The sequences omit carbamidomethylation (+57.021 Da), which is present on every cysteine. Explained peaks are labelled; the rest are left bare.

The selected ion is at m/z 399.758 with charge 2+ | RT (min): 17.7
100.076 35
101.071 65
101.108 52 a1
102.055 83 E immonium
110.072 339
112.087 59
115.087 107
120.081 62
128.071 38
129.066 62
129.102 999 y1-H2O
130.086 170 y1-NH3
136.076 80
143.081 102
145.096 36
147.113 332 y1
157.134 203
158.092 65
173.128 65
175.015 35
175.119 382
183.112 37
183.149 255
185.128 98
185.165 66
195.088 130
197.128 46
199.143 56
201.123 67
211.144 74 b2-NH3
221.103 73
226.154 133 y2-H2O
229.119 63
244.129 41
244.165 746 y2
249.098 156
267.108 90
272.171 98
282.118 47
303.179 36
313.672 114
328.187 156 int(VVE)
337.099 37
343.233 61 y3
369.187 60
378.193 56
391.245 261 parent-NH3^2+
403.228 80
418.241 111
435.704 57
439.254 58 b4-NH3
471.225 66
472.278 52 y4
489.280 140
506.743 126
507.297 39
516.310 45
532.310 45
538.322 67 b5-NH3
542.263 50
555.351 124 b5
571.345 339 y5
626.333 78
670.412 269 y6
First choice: KVVEVPK - very high
Molecular formula: C37H67N9O10
Calculated mass: 797.5011 Da
Intensity explained: 49%
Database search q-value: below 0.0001
Neutral mass: 797.501 Da
Order taken from the database: none

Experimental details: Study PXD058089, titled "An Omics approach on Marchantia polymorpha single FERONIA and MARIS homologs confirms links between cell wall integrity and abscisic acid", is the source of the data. The sample under study is from Marchantia polymorpha. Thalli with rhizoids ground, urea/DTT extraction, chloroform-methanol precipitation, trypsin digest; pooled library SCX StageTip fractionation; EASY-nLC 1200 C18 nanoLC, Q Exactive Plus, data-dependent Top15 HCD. Sample details: run type: fraction series; material: thallus with rhizoids; pooled conditions: Tak-1, Tak-2, Mpfer-1, Mpmri-1; extract: strong cation exchange fractionation; fraction: SCX fraction 8. Proteolysis: trypsin. Mass spectrometer: Q Exactive Plus. Fragmentation method: HCD.